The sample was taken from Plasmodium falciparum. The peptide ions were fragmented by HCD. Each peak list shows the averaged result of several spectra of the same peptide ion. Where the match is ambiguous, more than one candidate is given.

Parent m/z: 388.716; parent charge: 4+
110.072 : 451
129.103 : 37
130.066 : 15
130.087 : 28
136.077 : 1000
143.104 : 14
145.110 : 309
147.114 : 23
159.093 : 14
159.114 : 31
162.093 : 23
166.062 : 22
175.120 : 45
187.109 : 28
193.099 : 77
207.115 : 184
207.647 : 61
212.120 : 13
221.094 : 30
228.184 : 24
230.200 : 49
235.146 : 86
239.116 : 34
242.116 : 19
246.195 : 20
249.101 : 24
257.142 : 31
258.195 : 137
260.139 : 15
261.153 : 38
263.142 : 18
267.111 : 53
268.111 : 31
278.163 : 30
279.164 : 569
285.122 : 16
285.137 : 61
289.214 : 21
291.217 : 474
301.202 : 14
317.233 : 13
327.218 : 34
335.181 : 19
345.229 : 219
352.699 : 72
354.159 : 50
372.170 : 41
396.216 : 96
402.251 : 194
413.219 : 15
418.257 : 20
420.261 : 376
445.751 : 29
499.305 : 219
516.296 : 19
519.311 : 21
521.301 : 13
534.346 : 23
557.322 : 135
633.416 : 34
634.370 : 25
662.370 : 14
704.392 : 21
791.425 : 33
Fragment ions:
Imm-H: 110.07
Imm-Y: 136.08
intact tag: 145.11
internal-VS-CO: 159.11
internal-VS: 187.11
internal-GY-CO: 193.10
internal-GY: 221.09
a1: 230.20
internal-YV-CO: 235.15
internal-HE-CO: 239.12
internal-SPG: 242.12
internal-HE-H2O: 249.10
internal-FH-CO: 257.14
b1: 258.20
internal-YV: 263.14
internal-HE: 267.11
y3 2+: 279.16
internal-FH: 285.14
y1: 291.22
a2: 317.23
b2-H2O: 327.22
b2: 345.23
y4 2+: 352.70
internal-SFH-H2O: 354.16
internal-SFH: 372.17
y5 2+: 396.22
y2-H2O: 402.25
y2: 420.26
y6 2+: 445.75
b4: 499.31
y3: 557.32
a5: 634.37
b5: 662.37
y4: 704.39
y5: 791.43
Leading candidate: [iTRAQ4plex]-ISPGYVSFHEK[iTRAQ4plex] (99%)
Mods: an iTRAQ 4-plex tag on the N-terminus and an iTRAQ 4-plex tag on K11; Chemical formula: C67[13C]6H110N16[15N]2O19; Calculated monoisotopic mass: 1550.8337 Da; Share of listed intensity explained: 86%; Species: Plasmodium falciparum; Stretches of unproven order: P3-G4